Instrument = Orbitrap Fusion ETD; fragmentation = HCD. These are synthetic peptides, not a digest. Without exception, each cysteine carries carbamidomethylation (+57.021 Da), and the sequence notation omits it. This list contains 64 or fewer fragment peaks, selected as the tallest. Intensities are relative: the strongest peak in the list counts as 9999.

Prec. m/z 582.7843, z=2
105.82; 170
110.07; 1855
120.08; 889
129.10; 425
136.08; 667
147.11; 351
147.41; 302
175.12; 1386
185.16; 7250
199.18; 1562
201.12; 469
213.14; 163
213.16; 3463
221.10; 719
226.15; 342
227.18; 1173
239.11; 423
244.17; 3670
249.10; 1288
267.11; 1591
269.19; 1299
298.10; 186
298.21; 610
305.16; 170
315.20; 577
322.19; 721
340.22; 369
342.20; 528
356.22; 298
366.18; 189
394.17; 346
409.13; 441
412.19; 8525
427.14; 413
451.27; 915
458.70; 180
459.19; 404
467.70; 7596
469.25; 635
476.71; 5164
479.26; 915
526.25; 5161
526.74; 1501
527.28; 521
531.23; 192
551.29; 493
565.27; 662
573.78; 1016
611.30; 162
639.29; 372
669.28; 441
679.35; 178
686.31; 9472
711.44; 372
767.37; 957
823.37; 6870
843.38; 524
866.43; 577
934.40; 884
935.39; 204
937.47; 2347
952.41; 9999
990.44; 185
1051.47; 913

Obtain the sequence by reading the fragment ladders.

A precursor at m/z 582.7843 with charge 2+ means a neutral mass of 1163.554 Da.

Reading from the C-terminal end, the y series starts at water plus a proton (19.018):
y1 175.12: +156.10 = R
y2 322.19: +147.07 = F
y3 469.25: +147.06 = F
y5 686.31: +217.06 = a mass that would fit C(+57.02) + G
y6 823.37: +137.06 = H
y7 952.41: +129.04 = E
y8 1051.47: +99.06 = V
Last y ion to MH+: 113.09 = L/I

The b ladder begins at 1.007 (a proton) and is read from the N-terminus:
b2 213.16: +212.15 = a mass that would fit L/I + V
b3 342.20: +129.04 = E
b4 479.26: +137.06 = H
b5 639.29: +160.03 = C(+57.02)
b7 843.38: +204.09 = a mass that would fit F + G
b8 990.44: +147.06 = F
Last b -> MH+ - H2O (whole peptide): 156.11 = R

From b 639.29, y 469.25 and the neutral mass: 57.03 = G

For the matched peptide, LVEHCGFFR, the calculated mass is 1163.555 Da. Note that the steps do not separate L from I.

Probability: 99%
Fragment assignments: y(1) +R (175.12), y(2) +F (322.19), y(3) +F (469.25), y(5) +CG (686.31), y(6) +H (823.37), y(6)++ (412.19), y(7) +E (952.41), y(7)++ (476.71), y(8) +V (1051.47), b(2) +LV (213.16), b(3) +E (342.20), b(4) +H (479.26), b(5) +C (639.29), b(7) +GF (843.38), b(8) +F (990.44), y(2)-NH3 (305.16), y(5)-NH3 (669.28), y(7)-H2O (934.40), y(7)-NH3 (935.39), y(7)-H2O++ (467.70), a(2) (185.16), a(4) (451.27), a(5) (611.30), parent-H2O++ (573.78), EH-CO internal (239.11), EH-H2O internal (249.10), EH internal (267.11), HC internal (298.10), VEH internal (366.18), EHC-H2O internal (409.13), EHC internal (427.14), immonium H (110.07), immonium F (120.08)